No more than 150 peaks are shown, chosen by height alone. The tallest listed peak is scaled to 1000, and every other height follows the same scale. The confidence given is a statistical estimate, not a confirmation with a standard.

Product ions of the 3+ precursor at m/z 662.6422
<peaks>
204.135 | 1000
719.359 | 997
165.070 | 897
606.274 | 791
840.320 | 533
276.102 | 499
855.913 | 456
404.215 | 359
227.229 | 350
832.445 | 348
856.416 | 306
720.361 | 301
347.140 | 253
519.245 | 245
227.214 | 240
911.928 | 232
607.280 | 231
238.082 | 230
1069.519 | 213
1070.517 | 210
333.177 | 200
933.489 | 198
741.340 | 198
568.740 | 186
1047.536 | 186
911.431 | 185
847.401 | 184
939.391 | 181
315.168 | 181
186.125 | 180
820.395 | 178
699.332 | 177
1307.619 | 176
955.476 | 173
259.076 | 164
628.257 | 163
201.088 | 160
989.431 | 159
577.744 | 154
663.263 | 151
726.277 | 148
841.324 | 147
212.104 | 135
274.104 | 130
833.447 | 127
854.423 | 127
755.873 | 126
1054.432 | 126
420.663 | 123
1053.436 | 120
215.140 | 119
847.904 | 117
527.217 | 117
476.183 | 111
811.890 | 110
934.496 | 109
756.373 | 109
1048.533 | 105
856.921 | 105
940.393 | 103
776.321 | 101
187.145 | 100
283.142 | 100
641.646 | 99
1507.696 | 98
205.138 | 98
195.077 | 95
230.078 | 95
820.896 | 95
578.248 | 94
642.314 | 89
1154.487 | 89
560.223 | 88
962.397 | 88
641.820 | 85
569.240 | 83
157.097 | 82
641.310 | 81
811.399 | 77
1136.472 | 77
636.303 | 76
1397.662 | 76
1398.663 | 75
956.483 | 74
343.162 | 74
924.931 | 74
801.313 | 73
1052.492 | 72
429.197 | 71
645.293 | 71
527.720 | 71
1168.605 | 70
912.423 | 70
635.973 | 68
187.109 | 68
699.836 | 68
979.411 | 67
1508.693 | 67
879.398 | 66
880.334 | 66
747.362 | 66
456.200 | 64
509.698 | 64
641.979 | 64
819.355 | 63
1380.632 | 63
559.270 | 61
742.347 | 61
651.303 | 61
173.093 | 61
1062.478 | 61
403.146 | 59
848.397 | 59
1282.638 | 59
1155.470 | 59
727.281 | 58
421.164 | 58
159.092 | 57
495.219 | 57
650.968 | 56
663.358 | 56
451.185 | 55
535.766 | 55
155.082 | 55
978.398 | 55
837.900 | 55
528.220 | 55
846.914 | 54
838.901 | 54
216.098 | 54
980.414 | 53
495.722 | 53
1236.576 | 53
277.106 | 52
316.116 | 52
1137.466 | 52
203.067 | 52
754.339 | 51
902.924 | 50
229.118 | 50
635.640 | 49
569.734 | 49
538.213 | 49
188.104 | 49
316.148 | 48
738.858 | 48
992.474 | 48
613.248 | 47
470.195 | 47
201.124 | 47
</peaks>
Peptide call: M(ox)QAELDNVNTLLSDAEGK and a sodium ion in place of a proton (+21.982 Da), position not fixed by the fragments
Confidence in the match: 0.90
Protein: Myosin-9 isoform X1 (myh9b, A0AC58J082) | Residues: 1281-1298 | Species: Danio rerio | Observed mass: 1984.905 Da
Interpreted peaks: int. AE-CO at 173.09 | y2-H2O at 186.13 | y2-NH3 at 187.11 | int. TL-CO at 187.15 | int. NT-CO at 188.10 | int. AE at 201.09 | int. LS at 201.12 | int. SD at 203.07 | y2 at 204.14 | y2 M+1 at 205.14 | b2-CH4SO at 212.10 | int. TL at 215.14 | int. NT at 216.10 | b2-NH3 at 259.08 | int. SDA at 274.10 | b2 at 276.10 | b2 M+1 at 277.11 | b3-CH4SO at 283.14 | y3-H2O at 315.17 | int. DAE at 316.12 | y3-NH3 at 316.15 | y3 at 333.18 | b3 at 347.14 | int. SDAE at 403.15 | y4 at 404.22 | b4 at 476.18 | y5 at 519.25 | y6 at 606.27 | y6 M+1 at 607.28 | parent-CH4SO^3+ at 641.31 | parent-CH4SO^3+ M+1 at 641.65 | parent-CH4SO^3+ M+2 at 641.98 | parent-CH4SO^3+ M+3 at 642.31 | y13^2+ at 699.33 | y13^2+ M+1 at 699.84 | y7 at 719.36 | y7 M+1 at 720.36 | b6 at 726.28 | b6 M+1 at 727.28 | y14-NH3^2+ at 747.36 | y14^2+ at 755.87 | y14^2+ M+1 at 756.37 | b7-CH4SO at 776.32 | y15-H2O^2+ at 811.40 | y15-NH3^2+ at 811.89 | y15^2+ at 820.40 | y15^2+ M+1 at 820.90 | y8 at 832.45 | y8 M+1 at 833.45 | b7 at 840.32 | b7 M+1 at 841.32 | y16-H2O^2+ at 846.91 | y16-NH3^2+ at 847.40 | y16-NH3^2+ M+1 at 847.90 | y16^2+ at 855.91 | y16^2+ M+1 at 856.42 | y16^2+ M+2 at 856.92 | y17-NH3^2+ at 911.43 | y17-NH3^2+ M+1 at 911.93 | y17-NH3^2+ M+2 at 912.42 | y9 at 933.49 | y9 M+1 at 934.50 | b8 at 939.39 | b8 M+1 at 940.39 | b9-CH4SO at 989.43 | y10 at 1047.54 | y10 M+1 at 1048.53 | b9 at 1053.44 | b9 M+1 at 1054.43 | b10-H2O at 1136.47 | b10-H2O M+1 at 1137.47 | b10 at 1154.49 | y13 at 1397.66 | y13 M+1 at 1398.66

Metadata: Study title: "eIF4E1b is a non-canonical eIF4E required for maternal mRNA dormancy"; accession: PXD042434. The biological material was derived from Danio rerio. Digest: trypsin. The peptide ions were fragmented by HCD.